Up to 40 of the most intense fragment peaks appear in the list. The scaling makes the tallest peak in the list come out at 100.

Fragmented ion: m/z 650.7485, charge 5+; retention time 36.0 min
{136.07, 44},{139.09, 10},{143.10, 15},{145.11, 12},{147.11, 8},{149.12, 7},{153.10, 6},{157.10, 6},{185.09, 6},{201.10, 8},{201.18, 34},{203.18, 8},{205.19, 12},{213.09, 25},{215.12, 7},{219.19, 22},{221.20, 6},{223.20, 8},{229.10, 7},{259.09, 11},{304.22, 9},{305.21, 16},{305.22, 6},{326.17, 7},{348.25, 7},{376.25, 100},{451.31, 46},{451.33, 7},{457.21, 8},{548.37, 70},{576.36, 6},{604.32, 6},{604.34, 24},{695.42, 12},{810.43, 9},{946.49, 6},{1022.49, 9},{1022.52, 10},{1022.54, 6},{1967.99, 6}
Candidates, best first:
1. (+304.21)-APMIDNPDFK(+304.21)DDPDLYVFPK(+304.21) - 90%
PTMs: an iTRAQ 8-plex tag on the N-terminus, an iTRAQ 8-plex tag on K10 and an iTRAQ 8-plex tag on K20 | Calculated monoisotopic mass: 3248.7196 Da | Intensity explained: 60% | Backbone bonds with an ion: 6 of 19 | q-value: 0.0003
Fragment annotation: [(451.31, "y1 +K(+304.21)"), (548.37, "y2 +P"), (376.25, "b1 +(+304.21)-A"), (604.34, "b3 +PM"), (946.49, "b6 +IDN"), (1967.99, "b12"), (348.25, "a1"), (185.09, "PD-CO internal"), (201.10, "PM-CO internal"), (213.09, "PD internal"), (229.10, "PM internal"), (326.17, "PDL internal"), (457.21, "PMID internal"), (136.07, "imm. Y"), (305.21, "tag ion")]

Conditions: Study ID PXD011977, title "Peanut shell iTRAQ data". Species of origin: Arachis hypogaea. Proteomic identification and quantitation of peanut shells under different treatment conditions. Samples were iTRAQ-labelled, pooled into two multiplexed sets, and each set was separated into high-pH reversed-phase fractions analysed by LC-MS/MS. Sample conditions: run type: fraction series; material: shell; extract: high-pH reversed-phase peptide fraction; itraq channels: mixed treatment conditions. enzyme=trypsin. Instrument = TripleTOF 5600.